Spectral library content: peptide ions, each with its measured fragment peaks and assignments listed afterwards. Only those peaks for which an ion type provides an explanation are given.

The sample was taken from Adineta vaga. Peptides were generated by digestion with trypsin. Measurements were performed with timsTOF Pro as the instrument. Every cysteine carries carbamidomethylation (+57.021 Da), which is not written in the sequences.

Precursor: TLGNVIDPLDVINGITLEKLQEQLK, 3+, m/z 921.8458
326.173  26 "internal IDP"
386.205  29 "b4+"
388.255  27 "y3+"
485.271  60 "b5+"
499.284  32 "y4-H2O+"
517.297  66 "y4+"
570.361  21 "a6+"
580.346  28 "b6-H2O+"
598.357  57 "b6+"
615.348  21 "y10++"
628.334  32 "y5-NH3+"
645.357  100 "y5+"
713.384  60 "b7+"
758.443  85 "y6+"
923.507  58 "b9+"
1038.548  48 "b10+"
1137.612  36 "b11+"
Probability: 90%

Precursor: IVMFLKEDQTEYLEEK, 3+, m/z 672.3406
387.186  7 "y3-H2O+"
406.200  11 "internal EYL"
456.224  5 "y7++"
518.281  23 "y4+"
681.348  18 "y5+"
706.337  9 "y11++"
706.834  12 "y11++ M+1"
753.866  6 "y12-H2O++"
762.880  11 "y12++"
810.392  11 "y6+"
836.410  23 "y13++"
836.911  27 "y13++ M+1"
901.934  100 "y14++"
911.444  6 "y7+"
951.470  19 "y15++"
1039.490  7 "y8+"
1283.564  7 "y10+"
Probability: 99%